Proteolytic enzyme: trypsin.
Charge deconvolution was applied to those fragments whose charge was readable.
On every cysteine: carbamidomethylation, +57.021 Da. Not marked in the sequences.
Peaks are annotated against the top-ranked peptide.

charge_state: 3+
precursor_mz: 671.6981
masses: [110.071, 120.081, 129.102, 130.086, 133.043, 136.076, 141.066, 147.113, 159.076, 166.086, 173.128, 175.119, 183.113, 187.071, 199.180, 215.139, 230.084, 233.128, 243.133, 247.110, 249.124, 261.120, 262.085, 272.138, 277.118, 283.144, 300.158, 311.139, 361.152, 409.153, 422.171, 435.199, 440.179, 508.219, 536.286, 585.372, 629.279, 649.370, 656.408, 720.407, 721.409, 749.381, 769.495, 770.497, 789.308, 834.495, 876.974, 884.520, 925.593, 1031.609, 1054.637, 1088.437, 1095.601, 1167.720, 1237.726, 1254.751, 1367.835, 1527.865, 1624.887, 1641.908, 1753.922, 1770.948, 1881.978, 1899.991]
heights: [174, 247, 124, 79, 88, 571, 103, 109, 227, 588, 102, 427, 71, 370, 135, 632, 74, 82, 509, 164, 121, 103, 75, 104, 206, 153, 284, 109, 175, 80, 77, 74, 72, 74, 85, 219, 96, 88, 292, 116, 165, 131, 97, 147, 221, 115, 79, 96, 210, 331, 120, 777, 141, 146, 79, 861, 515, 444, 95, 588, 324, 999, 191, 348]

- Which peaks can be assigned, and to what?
  175.119 is y1+, 585.372 is y5+, 925.593 is y8+, 1054.637 is y9+, 1167.720 is y10+, 1254.751 is y11+, 1367.835 is y12+, 1527.865 is y13+, 1641.908 is y14+, 1770.948 is y15+, 1899.991 is y16+, 243.133 is b2+, 1237.726 is y11-NH3+, 1624.887 is y14-NH3+, 1753.922 is y15-NH3+, 876.974 is y15-H2O++, 1881.978 is y16-H2O+, 215.139 is a2+, 361.152 is internal CLS, 133.043 is imm(C(cam))

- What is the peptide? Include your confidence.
  1) LEENCLSLEAIRPSLLR, probability 0.99